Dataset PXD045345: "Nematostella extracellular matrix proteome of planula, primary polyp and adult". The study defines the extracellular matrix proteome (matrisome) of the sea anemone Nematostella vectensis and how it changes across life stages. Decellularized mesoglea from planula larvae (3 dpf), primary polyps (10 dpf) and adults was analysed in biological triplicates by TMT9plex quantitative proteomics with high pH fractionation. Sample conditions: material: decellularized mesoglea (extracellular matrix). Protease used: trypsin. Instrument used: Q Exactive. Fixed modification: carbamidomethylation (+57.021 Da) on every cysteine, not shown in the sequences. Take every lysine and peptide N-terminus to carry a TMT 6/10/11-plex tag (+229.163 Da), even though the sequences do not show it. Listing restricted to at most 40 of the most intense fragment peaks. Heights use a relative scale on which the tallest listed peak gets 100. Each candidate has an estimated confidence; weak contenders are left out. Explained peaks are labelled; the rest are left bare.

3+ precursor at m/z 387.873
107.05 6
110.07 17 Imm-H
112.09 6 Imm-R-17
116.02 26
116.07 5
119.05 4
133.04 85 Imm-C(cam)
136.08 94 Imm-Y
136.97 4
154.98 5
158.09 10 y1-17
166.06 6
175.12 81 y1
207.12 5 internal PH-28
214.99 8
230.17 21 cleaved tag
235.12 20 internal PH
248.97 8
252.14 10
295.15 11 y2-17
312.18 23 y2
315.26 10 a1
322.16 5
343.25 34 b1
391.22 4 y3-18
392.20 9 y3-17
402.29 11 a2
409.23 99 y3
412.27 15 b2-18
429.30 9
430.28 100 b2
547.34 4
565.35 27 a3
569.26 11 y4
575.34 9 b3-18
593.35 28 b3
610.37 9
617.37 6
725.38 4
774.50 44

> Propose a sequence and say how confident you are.
LSYCPHR
Match probability: 0.99
Not ruled out: n/a

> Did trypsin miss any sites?
None.